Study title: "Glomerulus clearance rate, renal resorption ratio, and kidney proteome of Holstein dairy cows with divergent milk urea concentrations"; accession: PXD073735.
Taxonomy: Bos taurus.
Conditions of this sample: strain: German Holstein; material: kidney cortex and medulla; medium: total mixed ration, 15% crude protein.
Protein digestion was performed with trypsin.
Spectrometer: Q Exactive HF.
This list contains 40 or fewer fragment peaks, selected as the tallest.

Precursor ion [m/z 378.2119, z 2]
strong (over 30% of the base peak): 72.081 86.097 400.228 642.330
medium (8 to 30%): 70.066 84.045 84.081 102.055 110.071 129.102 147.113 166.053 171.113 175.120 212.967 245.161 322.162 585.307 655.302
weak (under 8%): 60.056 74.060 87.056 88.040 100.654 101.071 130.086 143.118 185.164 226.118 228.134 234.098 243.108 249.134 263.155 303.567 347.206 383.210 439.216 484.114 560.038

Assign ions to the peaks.
175.120 y(1) +R
400.228 y(3) +PQ
585.307 y(5) +GQ
642.330 y(6) +G
171.113 b(2) +LG
228.134 b(3) +G
143.118 a(2)
226.118 int(QP)
243.108 int(GGQ)
70.066 imm. P
84.045 imm. Q-NH3
86.097 imm. L/I
101.071 imm. Q

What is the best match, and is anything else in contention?
LGGQPQR (prob. 95%)

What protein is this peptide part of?
MARVEL domain-containing protein (A0A3Q1MBT2), residues 247 to 253 (shared; other genes: 2).

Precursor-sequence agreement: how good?
Theory gives m/z 378.2116; the error is then +0.9 ppm.